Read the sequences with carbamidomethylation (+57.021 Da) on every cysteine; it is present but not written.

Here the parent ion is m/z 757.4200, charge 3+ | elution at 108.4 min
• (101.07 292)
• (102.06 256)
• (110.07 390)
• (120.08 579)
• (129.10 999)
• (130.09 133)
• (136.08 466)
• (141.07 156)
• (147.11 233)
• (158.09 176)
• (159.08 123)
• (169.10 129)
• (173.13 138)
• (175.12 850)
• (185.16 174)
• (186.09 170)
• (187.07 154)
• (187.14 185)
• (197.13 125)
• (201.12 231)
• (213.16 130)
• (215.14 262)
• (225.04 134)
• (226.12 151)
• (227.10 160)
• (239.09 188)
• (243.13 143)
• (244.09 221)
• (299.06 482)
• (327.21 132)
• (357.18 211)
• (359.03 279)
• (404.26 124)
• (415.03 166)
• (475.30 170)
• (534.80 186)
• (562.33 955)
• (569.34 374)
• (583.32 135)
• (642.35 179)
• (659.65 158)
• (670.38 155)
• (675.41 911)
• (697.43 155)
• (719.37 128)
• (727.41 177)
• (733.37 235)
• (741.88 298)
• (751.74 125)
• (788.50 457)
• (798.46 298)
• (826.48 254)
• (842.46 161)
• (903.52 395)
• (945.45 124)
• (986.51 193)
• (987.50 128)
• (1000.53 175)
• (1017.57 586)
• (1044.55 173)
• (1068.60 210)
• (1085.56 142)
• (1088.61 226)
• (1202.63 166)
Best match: IGRLEKELENANDLLSATKR (confident, 99%)
Calculated mass: 2269.2390 Da | Mass error: -0.4 ppm | Matched intensity: 56% | Stretches of unproven order: I1-R3, L4-E5, L8-E9, T18-K19
Fragment annotation: 175.12 = y1 | 404.26 = y3 | 475.30 = y4 | 562.33 = y5 | 675.41 = y6 | 788.50 = y7 | 903.52 = y8 | 1017.57 = y9 | 1088.61 = y10 | 1202.63 = y11 | 327.21 = b3 | 569.34 = b5 | 697.43 = b6 | 826.48 = b7 | 1068.60 = b9 | 534.80 = b9^2+ | 741.88 = b13^2+ | 158.09 = y1-NH3 | 1000.53 = y9-NH3 | 842.46 = y15-H2O^2+ | 583.32 = b10-NH3^2+ | 733.37 = b13-NH3^2+ | 751.74 = p-NH3^3+ | 141.07 = internal SA-H2O | 159.08 = internal SA | 173.13 = internal LS-CO | 186.09 = internal NA | 201.12 = internal LS | 215.14 = internal LE-CO | 243.13 = internal LE | 244.09 = internal EN | 357.18 = internal LEN | 102.06 = imm E

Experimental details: This sample is of Homo sapiens origin. Conditions of this sample: material: peripheral blood mononuclear cells; treatment: untreated control; extract: nuclear proteins; method: Q Exactive LC-MS/MS. Digested with trypsin. The spectra were recorded with HCD fragmentation.